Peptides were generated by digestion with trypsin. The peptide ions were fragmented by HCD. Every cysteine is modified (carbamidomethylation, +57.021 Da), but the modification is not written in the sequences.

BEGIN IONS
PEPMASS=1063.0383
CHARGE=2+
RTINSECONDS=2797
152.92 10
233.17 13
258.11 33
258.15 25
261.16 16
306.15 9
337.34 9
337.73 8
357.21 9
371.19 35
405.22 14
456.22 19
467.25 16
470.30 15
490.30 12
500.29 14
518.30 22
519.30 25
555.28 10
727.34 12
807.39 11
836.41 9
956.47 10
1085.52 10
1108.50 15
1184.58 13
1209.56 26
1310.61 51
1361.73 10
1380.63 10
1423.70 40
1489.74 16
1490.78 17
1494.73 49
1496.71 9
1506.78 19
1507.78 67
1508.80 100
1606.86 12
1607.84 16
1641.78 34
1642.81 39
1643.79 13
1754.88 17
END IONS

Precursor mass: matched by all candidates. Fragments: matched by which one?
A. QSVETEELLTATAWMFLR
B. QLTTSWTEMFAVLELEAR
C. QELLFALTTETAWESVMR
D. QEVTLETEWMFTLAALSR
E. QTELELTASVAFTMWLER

Option C.

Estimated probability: 0.99
Peaks accounted for:
ion	m/z
y11	1310.61
y13	1494.73
y12	1423.70
b3	371.19
y14	1641.78
b2	258.11
y10	1209.56
y15	1754.88
b4-NH3	467.25
y9	1108.50
y6	807.39